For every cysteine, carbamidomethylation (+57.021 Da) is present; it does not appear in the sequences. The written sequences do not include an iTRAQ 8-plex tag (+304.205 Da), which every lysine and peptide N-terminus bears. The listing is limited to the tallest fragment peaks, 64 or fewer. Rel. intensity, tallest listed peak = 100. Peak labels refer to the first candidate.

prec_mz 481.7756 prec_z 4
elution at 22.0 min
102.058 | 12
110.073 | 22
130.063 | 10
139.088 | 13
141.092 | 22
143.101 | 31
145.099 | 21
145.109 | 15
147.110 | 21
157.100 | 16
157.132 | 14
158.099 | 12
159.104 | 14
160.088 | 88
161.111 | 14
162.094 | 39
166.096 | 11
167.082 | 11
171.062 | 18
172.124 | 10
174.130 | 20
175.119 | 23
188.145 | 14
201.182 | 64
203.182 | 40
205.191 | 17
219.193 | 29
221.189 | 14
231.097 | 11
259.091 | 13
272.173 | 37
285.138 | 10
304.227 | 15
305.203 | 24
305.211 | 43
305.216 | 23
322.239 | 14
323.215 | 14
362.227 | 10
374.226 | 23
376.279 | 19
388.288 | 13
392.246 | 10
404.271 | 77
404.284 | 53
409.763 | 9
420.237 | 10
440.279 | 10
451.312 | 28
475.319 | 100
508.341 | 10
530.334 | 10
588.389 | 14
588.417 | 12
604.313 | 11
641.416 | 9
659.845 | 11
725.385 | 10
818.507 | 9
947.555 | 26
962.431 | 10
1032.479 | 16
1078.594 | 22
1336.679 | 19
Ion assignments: y1 +R at 175.12, y2 +P at 272.17, y4 +NK at 818.51, y4 2+ at 409.76, y5 +E at 947.56, y6 +M at 1078.59, y7 2+ +E at 604.31, y8 +E at 1336.68, y9 2+ +L at 725.39, b1 +V at 404.28, b2 +A at 475.32, y8-H2O 2+ at 659.85, a1 at 376.28, intact tag at 305.21
Rank 1: VALEEMENKPR
Conf.: confident, 99%
Modified residues: only the fixed ones
Molecular formula: C69[13C]14H142N22[15N]2O25S
Calculated mass: 1923.0709 Da
Matched intensity: 28%
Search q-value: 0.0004
Source protein: E3 ubiquitin-protein ligase UBR4 (Ubr4, A2AN08)
Residues: 4859-4869
Precursor neutral mass: 1923.073 Da

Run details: Source organism: Mus musculus. Conditions of this sample: material: cultured fibroblast cells; time: 24 h treatment; medium: DMEM with 10% fetal bovine serum; mixed in run: normal NIH-3T3 and Ras-transformed NIH-3T3 cells treated with vehicle (DMSO), geldanamycin, PU-H71 or pochoxime A. Protease: trypsin. Recorded on TripleTOF 5600.